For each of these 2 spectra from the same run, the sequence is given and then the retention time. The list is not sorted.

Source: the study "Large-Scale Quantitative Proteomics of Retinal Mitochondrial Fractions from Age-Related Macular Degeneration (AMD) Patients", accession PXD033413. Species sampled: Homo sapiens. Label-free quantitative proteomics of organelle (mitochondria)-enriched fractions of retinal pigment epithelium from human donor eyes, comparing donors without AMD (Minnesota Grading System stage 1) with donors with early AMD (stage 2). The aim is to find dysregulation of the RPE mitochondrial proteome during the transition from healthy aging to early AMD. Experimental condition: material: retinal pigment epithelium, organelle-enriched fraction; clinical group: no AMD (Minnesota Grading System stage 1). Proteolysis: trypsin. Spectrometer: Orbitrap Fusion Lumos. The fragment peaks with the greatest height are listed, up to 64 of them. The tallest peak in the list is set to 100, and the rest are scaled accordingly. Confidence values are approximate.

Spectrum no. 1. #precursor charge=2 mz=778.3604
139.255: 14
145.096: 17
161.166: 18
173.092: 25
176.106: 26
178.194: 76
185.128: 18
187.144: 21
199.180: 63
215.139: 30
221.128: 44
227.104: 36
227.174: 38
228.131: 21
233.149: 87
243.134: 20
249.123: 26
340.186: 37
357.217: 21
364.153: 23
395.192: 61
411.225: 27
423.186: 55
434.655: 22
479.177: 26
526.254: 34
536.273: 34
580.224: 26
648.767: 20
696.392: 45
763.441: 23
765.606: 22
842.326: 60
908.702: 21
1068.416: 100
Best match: FTDDTFDPELAATI (99%)
Fragment ions:
233.15	y2 +TI
249.12	b2 +FT
364.15	b3 +D
479.18	b4 +D
580.22	b5 +T
842.33	b7 +FD
1068.42	b9 +PE
215.14	y2-H2O
357.22	y4-H2O
696.39	y7-H2O
221.13	a2
340.19	int PEL
411.23	int PELA
RT: 136.5 min

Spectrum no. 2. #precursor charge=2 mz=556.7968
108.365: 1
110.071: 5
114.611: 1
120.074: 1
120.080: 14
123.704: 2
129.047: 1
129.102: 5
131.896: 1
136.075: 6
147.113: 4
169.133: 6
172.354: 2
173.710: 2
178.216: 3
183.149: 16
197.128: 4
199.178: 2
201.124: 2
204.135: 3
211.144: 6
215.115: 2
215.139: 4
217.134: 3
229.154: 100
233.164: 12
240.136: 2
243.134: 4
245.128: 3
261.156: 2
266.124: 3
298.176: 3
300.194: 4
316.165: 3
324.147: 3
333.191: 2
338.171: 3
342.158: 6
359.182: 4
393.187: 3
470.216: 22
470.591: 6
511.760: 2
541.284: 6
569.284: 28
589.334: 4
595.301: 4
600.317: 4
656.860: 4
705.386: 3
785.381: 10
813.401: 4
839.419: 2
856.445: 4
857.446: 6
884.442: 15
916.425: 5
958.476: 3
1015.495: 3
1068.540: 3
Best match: GFHQVPFAPI (99%)
Fragment ions:
229.15	y2 +PI
300.19	y3 +A
342.16	b3 +GFH
470.22	b4 +Q
569.28	b5 +V
813.40	b7 +PF
884.44	b8 +A
211.14	y2-H2O
324.15	b3-H2O
856.45	a8
169.13	int VP-CO
197.13	int VP
217.13	int PF-CO
245.13	int PF
266.12	int HQ
316.17	int PFA
110.07	imm H
120.08	imm F
RT: 94.2 min